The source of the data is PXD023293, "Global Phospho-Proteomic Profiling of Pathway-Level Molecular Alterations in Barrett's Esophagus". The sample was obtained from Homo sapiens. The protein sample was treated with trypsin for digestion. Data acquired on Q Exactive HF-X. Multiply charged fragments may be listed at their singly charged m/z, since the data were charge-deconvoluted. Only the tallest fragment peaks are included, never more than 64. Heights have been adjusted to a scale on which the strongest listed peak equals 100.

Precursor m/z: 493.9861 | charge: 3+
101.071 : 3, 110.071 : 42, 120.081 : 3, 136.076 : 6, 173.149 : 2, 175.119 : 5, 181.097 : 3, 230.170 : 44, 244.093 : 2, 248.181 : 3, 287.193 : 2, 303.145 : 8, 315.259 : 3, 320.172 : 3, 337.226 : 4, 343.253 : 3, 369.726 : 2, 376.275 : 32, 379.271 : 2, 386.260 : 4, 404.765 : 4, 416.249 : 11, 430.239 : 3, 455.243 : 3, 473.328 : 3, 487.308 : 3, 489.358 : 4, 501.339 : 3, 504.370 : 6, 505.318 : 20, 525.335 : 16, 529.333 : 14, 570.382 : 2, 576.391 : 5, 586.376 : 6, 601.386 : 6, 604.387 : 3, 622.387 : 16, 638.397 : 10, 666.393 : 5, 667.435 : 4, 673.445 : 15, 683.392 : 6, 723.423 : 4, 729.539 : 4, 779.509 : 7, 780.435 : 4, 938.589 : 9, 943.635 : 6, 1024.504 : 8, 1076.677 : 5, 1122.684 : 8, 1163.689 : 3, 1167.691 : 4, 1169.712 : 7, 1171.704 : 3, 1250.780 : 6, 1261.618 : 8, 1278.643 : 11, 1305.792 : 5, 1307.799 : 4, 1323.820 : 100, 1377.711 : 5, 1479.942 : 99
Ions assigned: y(1) 376.275; y(2) 489.358; y(3) 576.391; y(4) 673.445; y(4)++ 337.226; y(7) 938.589; b(1) 287.193; b(2) 386.260; y(8)-H2O 1076.677; b(3)-NH3 525.335; b(4)-NH3 622.387; precursor 1479.942; intact tag 230.170
Putative peptide: (+229.16)-GVRPPAPSLK(+229.16), confident
Elemental formula: C62[13C]8H120N16[15N]2O16
Calculated monoisotopic mass: 1478.9339 Da
Mass error: +1.7 ppm
Protein: Sortilin-related receptor (SORL1, Q92673)
Protein's organism: Homo sapiens
Neutral mass: 1478.936 Da
Residues the ladder does not order: P4-A6